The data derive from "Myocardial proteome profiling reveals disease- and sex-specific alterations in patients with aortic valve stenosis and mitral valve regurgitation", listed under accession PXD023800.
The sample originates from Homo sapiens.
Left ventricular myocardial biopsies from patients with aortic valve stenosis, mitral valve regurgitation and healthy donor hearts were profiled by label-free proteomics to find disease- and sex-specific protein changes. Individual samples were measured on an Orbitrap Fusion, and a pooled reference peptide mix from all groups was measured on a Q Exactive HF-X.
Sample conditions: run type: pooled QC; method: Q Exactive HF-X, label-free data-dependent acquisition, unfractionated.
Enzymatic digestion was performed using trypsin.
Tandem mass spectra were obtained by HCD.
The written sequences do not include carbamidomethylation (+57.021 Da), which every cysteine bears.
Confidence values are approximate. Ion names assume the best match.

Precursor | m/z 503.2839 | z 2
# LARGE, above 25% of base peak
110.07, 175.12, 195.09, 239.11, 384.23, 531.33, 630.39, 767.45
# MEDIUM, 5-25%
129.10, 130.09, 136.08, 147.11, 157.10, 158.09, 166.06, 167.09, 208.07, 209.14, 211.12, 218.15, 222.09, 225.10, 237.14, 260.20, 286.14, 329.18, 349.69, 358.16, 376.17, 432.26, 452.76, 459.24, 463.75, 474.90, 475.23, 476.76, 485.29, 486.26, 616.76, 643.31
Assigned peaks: 175.12 [y1], 432.26 [y4], 531.33 [y5], 630.39 [y6], 767.45 [y7], 384.23 [y7²⁺], 452.76 [y8²⁺], 239.11 [b2], 376.17 [b3], 158.09 [y1-NH3], 358.16 [b3-H2O], 211.12 [a2], 209.14 [int(HV-CO)], 237.14 [int(HV)], 110.07 [immonium H]
Top hit: THHVVSGLR, almost certain
Precursor mass error: +1.7 ppm | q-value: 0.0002 | Taxon: Homo sapiens | Specificity: one end was not made by the enzyme